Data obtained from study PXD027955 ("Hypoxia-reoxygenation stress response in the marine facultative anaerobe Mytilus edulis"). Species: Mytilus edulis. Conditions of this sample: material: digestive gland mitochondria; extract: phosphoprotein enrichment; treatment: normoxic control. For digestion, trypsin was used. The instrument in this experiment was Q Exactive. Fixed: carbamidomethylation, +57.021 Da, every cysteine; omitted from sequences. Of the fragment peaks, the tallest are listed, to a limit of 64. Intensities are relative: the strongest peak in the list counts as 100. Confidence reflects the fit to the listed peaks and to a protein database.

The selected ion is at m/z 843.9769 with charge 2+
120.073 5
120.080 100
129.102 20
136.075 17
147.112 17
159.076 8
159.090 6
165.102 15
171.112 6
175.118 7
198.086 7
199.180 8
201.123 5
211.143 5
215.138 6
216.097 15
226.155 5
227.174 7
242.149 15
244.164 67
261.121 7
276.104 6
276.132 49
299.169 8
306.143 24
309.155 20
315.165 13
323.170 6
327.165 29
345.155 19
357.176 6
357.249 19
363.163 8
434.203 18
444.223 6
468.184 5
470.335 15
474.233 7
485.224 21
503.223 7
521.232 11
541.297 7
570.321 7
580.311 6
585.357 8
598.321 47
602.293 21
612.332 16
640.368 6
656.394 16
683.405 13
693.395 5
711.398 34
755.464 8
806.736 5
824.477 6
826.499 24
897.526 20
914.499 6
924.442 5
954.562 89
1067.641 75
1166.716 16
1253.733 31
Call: SAFQSVIGAAVADILPK
Chance of being right: 0.99
Modified residues: none
Theoretical neutral mass: 1685.9352 Da
Mass error: +2.4 ppm
Bond coverage: 15 of 16
Protein's organism: Mytilus edulis
Neutral mass: 1685.939 Da
Residues the ladder does not order: S1-A2
Assignments:
120.080: immonium F
129.102: y(1)-H2O
147.112: y(1)
159.076: b(2)
171.112: internal IG
198.086: internal QS-H2O
199.180: internal IL-CO
211.143: internal LP
216.097: internal QS
226.155: y(2)-H2O
227.174: internal IL
242.149: internal IGA
244.164: y(2)
276.132: internal FQ
299.169: internal GAAV
306.143: b(3)
315.165: internal QSV
345.155: internal FQS-H2O
357.176: internal AVAD
357.249: y(3)
363.163: internal FQS
434.203: b(4)
470.335: y(4)
503.223: b(5)-H2O
521.232: b(5)
585.357: y(5)
602.293: b(6)-H2O
656.394: y(6)
755.464: y(7)
826.499: y(8)
897.526: y(9)
954.562: y(10)
1067.641: y(11)
1166.716: y(12)
1253.733: y(13)